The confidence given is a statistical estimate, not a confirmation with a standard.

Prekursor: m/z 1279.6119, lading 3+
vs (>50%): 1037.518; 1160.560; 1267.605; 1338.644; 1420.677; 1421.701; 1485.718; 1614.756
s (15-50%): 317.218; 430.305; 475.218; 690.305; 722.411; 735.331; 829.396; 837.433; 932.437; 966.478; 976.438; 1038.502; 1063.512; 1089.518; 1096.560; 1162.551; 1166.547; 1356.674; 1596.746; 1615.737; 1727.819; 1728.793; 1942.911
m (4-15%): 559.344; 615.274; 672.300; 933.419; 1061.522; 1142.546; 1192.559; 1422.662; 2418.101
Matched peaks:
ion	m/z
y3	317.218
y4	430.305
y5	559.344
y6	722.411
y7	837.433
y8	966.478
y9	1037.518
y10	1166.547
y11	1267.605
y12	1338.644
y13	1485.718
y14	1614.756
y15	1727.819
y17	1942.911
b6	615.274
b8	829.396
b9	976.438
b10	1089.518
b11	1160.560
b13	1420.677
y14-H2O	1596.746
y25-NH3 2+	1422.662
b11-CH4SO	1096.560
b11-H2O	1142.546
b13-CH4SO	1356.674
a10	1061.522
int(PTFE)	475.218
int(PTFESQ)	690.305
int(PYPTFE)	735.331
Interpretation: KQGDGETIM(+15.99)LAPYPTFESQLEFATEAEDYELGLK (near certain, 99%)
PTMs: oxidation on M9
Backbone bonds with an ion: 20 of 33
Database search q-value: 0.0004
Source protein: Valine--tRNA ligase, mitochondrial (SMACR_05409, A0A8S8ZMW2)
Measured neutral mass: 3835.814 Da

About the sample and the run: Sample from Sordaria macrospora. Recorded for this sample: genotype: wild type; medium: SWG medium. Cleavage enzyme: trypsin. MS instrument: Q Exactive HF | fragmentation: HCD.